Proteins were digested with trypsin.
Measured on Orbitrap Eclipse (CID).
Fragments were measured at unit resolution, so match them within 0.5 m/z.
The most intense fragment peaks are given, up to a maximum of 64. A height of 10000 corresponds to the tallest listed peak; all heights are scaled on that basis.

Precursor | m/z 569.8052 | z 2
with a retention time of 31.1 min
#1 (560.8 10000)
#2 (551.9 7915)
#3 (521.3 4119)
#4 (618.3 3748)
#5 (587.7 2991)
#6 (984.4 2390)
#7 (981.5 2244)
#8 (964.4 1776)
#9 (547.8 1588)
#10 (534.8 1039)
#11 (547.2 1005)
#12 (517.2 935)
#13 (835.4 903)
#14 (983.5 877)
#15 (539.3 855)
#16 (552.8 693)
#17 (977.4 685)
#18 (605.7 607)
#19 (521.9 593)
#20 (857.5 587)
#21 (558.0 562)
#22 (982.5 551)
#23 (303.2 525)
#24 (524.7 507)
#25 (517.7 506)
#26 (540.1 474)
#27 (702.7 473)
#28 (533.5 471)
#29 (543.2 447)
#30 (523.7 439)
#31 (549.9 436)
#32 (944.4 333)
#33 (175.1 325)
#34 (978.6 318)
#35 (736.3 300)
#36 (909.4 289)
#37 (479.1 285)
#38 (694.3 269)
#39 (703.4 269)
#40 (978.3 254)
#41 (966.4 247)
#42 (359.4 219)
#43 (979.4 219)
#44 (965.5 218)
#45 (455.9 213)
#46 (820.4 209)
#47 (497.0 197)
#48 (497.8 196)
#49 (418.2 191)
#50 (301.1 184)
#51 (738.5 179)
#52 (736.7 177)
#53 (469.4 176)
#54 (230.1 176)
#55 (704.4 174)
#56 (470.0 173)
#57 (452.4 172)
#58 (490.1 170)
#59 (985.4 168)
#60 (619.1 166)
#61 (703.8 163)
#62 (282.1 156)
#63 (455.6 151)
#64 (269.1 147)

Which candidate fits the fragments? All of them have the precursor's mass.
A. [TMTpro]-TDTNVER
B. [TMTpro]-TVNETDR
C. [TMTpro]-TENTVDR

A.

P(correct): 0.95
Explained peaks:
y(1)	175.1
y(4)	517.2
b(2)	521.3
p-H2O++	560.8
y(5)	618.3
y(5) isotope	619.1
b(4)	736.3
b(5)	835.4
b(6)	964.4
b(6) isotope	965.5